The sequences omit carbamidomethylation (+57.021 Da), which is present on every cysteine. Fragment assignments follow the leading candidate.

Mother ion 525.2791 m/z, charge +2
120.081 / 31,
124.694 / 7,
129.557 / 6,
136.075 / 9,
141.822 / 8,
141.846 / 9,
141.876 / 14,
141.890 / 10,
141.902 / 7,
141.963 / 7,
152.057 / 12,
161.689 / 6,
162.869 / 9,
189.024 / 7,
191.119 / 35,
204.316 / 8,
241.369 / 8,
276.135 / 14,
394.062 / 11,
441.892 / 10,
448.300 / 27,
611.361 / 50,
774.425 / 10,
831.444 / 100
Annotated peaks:
448.300 → y4
611.361 → y5
774.425 → y6
831.444 → y7
276.135 → b3
191.119 → a2
120.081 → imm. F
136.075 → imm. Y
Possible sequences:
1. AFGYYGPLR[Label:13C(6)]	99%
Molecular formula: C45[13C]6H70N12O12
Monoisotopic mass: 1048.5437 Da
Matched intensity: 67%
Backbone bonds with an ion: 4 of 8
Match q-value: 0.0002
Measured neutral mass: 1048.544 Da
Order not fixed by the main ion series: A1-F2, G6-R9

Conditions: The origin of the sample is Homo sapiens. Conditions of this sample: strain: HEK293T; material: cells; extract: FLAG pull-down of PP7-tagged RNA. Proteolysis was carried out with trypsin. Precursors were fragmented using HCD; instrument: Orbitrap Fusion.